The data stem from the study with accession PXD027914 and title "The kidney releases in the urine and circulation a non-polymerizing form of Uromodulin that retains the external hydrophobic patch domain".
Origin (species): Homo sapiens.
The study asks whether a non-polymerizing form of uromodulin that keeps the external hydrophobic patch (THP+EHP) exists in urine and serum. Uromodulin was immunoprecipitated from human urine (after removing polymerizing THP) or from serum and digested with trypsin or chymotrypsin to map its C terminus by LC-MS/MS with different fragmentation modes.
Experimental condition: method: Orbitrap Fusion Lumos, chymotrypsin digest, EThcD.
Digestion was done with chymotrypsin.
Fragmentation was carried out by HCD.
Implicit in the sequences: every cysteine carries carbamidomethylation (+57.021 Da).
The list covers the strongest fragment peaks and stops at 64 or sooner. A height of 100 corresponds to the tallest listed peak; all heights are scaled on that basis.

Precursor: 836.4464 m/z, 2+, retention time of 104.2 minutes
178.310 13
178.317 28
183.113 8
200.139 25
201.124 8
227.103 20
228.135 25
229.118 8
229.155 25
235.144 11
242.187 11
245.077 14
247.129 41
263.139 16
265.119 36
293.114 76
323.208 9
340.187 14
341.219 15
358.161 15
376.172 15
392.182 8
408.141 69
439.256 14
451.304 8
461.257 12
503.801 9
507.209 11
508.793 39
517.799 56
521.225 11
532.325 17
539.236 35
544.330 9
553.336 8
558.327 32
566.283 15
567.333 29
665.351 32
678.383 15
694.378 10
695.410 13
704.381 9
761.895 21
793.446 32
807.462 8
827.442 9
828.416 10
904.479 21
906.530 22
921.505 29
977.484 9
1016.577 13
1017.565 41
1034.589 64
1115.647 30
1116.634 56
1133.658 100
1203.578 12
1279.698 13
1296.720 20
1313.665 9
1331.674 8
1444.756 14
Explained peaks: 200.14 a(2), 227.10 internal-PE, 228.14 b(2), 229.12 y(2)-H2O, 235.14 internal-VY-CO, 242.19 internal-LK, 245.08 internal-ED, 247.13 y(2), 263.14 internal-VY, 265.12 internal-YE-CO, 293.11 internal-YE, 323.21 b(3)-H2O, 340.19 internal-PEL, 341.22 b(3), 358.16 y(3)-H2O, 376.17 y(3), 392.18 internal-VYE, 408.14 internal-YED, 439.26 internal-PELV, 451.30 b(4)-H2O, 461.26 b(8)++, 507.21 internal-VYED, 508.79 b(9)-H2O++, 517.80 b(9)++, 521.23 y(4)-H2O, 539.24 y(4), 558.33 b(10)-H2O++, 566.28 internal-PEPEL, 567.33 b(10)++, 665.35 internal-PEPELV, 678.38 b(6)-NH3, 695.41 b(6), 704.38 b(12)-H2O++, 761.90 b(13)-H2O++, 827.44 prec-H2O++, 904.48 b(8)-NH3, 921.51 b(8), 977.48 y(8), 1016.58 b(9)-H2O, 1017.57 b(9)-NH3, 1034.59 b(9), 1115.65 b(10)-H2O, 1116.63 b(10)-NH3, 1133.66 b(10), 1203.58 y(10), 1279.70 b(11)-NH3, 1296.72 b(11), 1313.67 y(11)-H2O, 1331.67 y(11), 1444.76 y(12)
Match: QVLKPEPELVYEDL
Chance of being right: 99%
Modifications: none; Molecular formula: C77H122N16O25; Protein's organism: Homo sapiens; Residues whose order the peaks leave open: Q1-V2, P5-E6, P7-E8, D13-L14